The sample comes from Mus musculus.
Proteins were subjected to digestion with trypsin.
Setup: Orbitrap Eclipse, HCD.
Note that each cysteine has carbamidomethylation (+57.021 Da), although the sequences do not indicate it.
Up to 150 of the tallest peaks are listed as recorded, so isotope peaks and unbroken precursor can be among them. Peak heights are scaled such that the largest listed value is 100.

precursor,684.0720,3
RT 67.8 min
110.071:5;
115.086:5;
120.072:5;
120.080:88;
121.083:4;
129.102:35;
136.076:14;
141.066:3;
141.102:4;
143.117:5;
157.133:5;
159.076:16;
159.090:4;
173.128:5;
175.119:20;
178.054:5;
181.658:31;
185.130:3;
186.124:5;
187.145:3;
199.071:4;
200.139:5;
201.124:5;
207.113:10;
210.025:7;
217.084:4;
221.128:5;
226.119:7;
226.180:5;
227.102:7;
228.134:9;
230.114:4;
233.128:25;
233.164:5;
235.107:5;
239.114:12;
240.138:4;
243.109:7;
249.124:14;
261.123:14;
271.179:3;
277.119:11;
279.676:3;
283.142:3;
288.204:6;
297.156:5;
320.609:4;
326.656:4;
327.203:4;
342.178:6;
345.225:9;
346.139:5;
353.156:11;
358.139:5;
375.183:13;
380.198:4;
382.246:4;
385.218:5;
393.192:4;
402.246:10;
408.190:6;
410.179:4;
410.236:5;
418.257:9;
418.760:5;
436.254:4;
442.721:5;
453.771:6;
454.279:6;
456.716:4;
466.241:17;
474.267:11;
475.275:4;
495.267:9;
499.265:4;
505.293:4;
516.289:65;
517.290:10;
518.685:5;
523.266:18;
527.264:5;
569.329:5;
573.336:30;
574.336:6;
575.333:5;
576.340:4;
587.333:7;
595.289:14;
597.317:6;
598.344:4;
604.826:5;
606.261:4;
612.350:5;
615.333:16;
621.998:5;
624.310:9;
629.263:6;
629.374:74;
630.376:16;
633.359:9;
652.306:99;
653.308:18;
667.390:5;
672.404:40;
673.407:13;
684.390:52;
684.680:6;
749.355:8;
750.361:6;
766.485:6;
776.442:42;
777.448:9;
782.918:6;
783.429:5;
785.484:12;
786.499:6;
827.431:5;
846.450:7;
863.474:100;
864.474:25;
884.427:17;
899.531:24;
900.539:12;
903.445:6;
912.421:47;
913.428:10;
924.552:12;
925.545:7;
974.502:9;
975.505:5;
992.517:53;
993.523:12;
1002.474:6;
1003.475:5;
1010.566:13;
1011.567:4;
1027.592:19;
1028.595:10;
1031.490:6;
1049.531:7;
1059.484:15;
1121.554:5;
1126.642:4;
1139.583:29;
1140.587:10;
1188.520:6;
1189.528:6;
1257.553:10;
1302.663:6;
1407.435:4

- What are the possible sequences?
  ALKPAATLSAVQNLVVEGLR
Conf.: almost certain
Alternative assignments: n/a

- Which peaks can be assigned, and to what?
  {"175.119": "y(1) +R", "288.204": "y(2) +L", "345.225": "y(3) +G", "474.267": "y(4) +E", "573.336": "y(5) +V", "672.404": "y(6) +V", "785.484": "y(7) +L", "899.531": "y(8) +N", "1027.592": "y(9) +Q", "185.130": "b(2) +AL", "327.203": "b(7)(2+)", "766.485": "b(8) +L", "924.552": "b(10) +SA", "633.359": "b(13)(2+) +VQN", "271.179": "y(2)-NH3", "1010.566": "y(9)-NH3", "505.293": "y(9)-H2O(2+)", "776.442": "y(15)-H2O(2+)", "418.257": "b(9)-H2O(2+)", "453.771": "b(10)-H2O(2+)", "157.133": "a(2)", "418.760": "b(9)-H2O(2+) iso1", "475.275": "y(4) iso1", "574.336": "y(5) iso1", "673.407": "y(6) iso1", "900.539": "y(8) iso1", "1011.567": "y(9)-NH3 iso1", "1028.595": "y(9) iso1"}

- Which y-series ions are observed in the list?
  y1, y2, y3, y4, y5, y6, y7, y8 and y9.

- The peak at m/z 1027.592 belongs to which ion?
  Peak m/z 1027.592 -> y(9): the last 9 residues (QNLVVEGLR), charge 1+.

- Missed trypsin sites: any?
  Count: 0.